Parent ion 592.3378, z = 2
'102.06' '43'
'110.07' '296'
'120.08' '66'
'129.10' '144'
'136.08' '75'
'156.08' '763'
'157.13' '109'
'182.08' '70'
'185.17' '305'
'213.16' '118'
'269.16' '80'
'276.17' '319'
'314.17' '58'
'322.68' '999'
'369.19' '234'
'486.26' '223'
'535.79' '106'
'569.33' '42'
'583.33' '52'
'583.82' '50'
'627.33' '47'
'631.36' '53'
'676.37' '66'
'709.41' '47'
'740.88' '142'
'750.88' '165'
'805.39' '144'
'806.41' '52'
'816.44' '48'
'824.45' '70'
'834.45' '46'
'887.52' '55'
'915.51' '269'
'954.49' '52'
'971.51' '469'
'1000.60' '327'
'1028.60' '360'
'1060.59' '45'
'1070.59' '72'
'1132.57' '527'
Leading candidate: LVFDRVGQLH (prob. 50%); LVFDRVGQIH (prob. 50%)
I/L variants: identical fragment masses.
Ions assigned for the first candidate: 110.07 imm. H; 120.08 imm. F; 156.08 y1+; 185.17 a2+; 213.16 b2+; 269.16 y2+; 486.26 y8++; 535.79 y9++; 583.33 prec-H2O++; 583.82 prec-NH3++; 631.36 b5+; 709.41 y6+; 824.45 y7+; 887.52 a8+; 915.51 b8+; 954.49 y8-NH3+; 971.51 y8+; 1000.60 a9+; 1028.60 b9+; 1070.59 y9+

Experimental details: Species of origin: Desulfofundulus sp. TPOSR. The peptides come from proteins digested with trypsin. Tandem mass spectra were obtained on Orbitrap Exploris 480 by means of HCD fragmentation.